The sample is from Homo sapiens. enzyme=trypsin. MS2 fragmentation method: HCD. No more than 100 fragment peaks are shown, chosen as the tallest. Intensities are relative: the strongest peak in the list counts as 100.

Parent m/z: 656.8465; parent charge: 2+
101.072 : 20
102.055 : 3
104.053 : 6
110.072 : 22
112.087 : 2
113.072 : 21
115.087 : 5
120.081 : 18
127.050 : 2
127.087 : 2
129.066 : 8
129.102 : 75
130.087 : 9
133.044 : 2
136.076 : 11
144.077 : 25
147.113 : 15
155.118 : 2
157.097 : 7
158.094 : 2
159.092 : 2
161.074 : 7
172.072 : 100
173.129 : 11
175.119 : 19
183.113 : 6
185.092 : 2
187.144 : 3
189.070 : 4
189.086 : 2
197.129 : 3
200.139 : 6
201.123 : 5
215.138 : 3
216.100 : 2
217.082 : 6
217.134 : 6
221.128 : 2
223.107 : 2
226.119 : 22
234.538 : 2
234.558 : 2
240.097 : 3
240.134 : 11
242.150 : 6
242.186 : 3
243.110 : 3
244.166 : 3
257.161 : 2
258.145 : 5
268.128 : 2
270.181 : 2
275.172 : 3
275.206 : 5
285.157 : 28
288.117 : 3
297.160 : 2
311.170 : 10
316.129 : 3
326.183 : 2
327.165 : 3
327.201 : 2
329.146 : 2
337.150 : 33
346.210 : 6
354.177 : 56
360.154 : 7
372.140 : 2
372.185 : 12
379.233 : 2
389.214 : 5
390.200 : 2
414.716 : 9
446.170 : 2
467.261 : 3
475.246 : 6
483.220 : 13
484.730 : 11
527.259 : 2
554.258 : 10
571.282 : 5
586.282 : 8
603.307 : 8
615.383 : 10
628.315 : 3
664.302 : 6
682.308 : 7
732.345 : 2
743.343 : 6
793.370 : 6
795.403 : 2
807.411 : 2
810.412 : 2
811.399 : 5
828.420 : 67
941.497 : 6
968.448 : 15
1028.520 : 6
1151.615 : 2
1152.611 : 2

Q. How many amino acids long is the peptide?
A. Number of residues: 11.

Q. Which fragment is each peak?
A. 147.113 [y1], 275.172 [y2], 346.210 [y3], 475.246 [y4], 603.307 [y5], 828.420 [y7], 414.716 [y7²⁺], 941.497 [y8], 1028.520 [y9], 172.072 [b1], 285.157 [b2], 372.185 [b3], 129.102 [y1-H2O], 130.087 [y1-NH3], 258.145 [y2-NH3], 586.282 [y5-NH3], 810.412 [y7-H2O], 811.399 [y7-NH3], 268.128 [b2-NH3], 354.177 [b3-H2O], 467.261 [b4-H2O], 144.077 [a1], 257.161 [a2], 173.129 [internal-LS-CO], 183.113 [internal-LS-H2O], 201.123 [internal-LS], 226.119 [internal-PQ], 329.146 [internal-QEA], 483.220 [internal-PQQE], 554.258 [internal-PQQEA], 101.072 [imm(Q)], 102.055 [imm(E)]

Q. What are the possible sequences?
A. {"[Carbamyl]-QLSLPQQEAQK": "confident"}

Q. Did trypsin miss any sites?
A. Count: 0.

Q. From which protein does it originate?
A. AP-2 complex subunit alpha-1 (AP2A1, O95782), residues 881 to 891.